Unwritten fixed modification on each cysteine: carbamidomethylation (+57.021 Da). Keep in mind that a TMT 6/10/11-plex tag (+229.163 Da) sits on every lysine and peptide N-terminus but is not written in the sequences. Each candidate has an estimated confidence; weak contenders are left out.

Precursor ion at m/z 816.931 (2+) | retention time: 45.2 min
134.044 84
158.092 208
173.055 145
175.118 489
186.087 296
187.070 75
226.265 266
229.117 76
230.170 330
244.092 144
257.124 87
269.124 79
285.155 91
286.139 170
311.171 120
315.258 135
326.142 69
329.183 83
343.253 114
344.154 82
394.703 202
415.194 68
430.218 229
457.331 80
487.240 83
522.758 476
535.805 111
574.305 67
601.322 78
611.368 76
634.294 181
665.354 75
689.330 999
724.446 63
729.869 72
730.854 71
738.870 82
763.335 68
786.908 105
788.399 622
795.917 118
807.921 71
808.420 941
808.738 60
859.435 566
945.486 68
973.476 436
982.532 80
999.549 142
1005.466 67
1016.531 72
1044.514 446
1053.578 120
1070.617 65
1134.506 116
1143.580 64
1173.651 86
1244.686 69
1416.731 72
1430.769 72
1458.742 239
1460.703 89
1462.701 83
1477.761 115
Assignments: 808.420 is parent-NH3 2+; 175.118 is y1; 230.170 is tag ion; 1458.742 is b11; 158.092 is y1-NH3; 634.294 is y6; 315.258 is a1; 1053.578 is b7-NH3; 1134.506 is y10; 343.253 is b1; 535.805 is b7 2+; 344.154 is y3-NH3; 982.532 is b6-NH3; 601.322 is b8 2+; 611.368 is b3-NH3; 665.354 is b10 2+; 729.869 is b11 2+; 807.921 is parent-H2O 2+; 763.335 is y7; 415.194 is y4-NH3; 1005.466 is y9; 724.446 is b4-NH3
Top hit: IRELEEAMAGER
Match confidence: very high, 99%
Calculated monoisotopic mass: 1631.8504 Da; Explained intensity: 34%; Protein: Lamin-B2 (LMNB2, Q03252); Location: 335-346; Taxon: Homo sapiens

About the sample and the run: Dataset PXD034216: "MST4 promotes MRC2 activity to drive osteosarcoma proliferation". The sample was obtained from Homo sapiens. Conditions of this sample: strain: SaOS-2; material: osteosarcoma cells; tmt mix: MST4 overexpression and empty vector control, three replicates each. Protein digestion was performed with trypsin. Precursors were fragmented using HCD; instrument: Orbitrap Fusion.